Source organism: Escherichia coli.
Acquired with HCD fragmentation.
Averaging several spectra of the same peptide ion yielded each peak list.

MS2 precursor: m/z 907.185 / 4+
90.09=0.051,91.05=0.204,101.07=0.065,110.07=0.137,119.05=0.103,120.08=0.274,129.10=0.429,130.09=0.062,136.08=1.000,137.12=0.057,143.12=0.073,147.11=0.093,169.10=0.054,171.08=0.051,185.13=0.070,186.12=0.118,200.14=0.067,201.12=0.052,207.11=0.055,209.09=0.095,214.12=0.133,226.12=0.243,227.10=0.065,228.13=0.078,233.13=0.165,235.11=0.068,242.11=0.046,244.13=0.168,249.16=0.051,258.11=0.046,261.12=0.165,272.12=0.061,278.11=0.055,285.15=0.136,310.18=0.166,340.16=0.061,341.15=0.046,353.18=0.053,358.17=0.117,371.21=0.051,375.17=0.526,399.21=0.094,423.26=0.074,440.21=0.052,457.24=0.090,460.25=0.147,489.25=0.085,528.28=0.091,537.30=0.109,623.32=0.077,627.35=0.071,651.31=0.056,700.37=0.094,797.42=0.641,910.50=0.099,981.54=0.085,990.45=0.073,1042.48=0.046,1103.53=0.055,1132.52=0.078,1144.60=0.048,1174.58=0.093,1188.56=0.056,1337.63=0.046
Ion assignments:
- 147.11: y1+ +K
- 310.18: y2+ +Y
- 423.26: y3+ +L
- 537.30: y4+ +N
- 700.37: y5+ +Y
- 797.42: y6+ +P
- 399.21: y6++
- 910.50: y7+ +L
- 981.54: y8+ +A
- 1144.60: y9+ +Y
- 244.13: b2+ +DK
- 358.17: b3+ +N
- 457.24: b4+ +V
- 528.28: b5+ +A
- 627.35: b6+ +V
- 129.10: y1-H2O+
- 130.09: y1-NH3+
- 1132.52: y18-NH3++
- 226.12: b2-H2O+
- 227.10: b2-NH3+
- 340.16: b3-H2O+
- 341.15: b3-NH3+
- 171.08: b3-NH3++
- 440.21: b4-NH3+
- 185.13: AL internal
- 186.12: NV-CO internal
- 200.14: NL-CO internal
- 207.11: YA-CO internal
- 214.12: NV internal
- 228.13: NL internal
- 233.13: PY-CO internal
- 235.11: YA internal
- 261.12: PY internal
- 278.11: YN internal
- 285.15: NVA internal
- 375.17: PYN internal
- 651.31: PYNLY internal
- 101.07: imm(Q)
- 110.07: imm(H)
- 120.08: imm(F)
- 136.08: imm(Y)
Peptide call: DKNVAVFDTAFHQTM(+15.99)PEESY(+42.01)LYALPYNLYK [strong, 95%]
Mods: oxidation on M15 and acetylation on Y20
Share of listed intensity explained: 79%
From protein: Acetate kinase (ackA, P0A6A3)
Residues: 143-172
Protein's organism: Escherichia coli
Order not fixed by the main ion series: D1-K2, F7-L21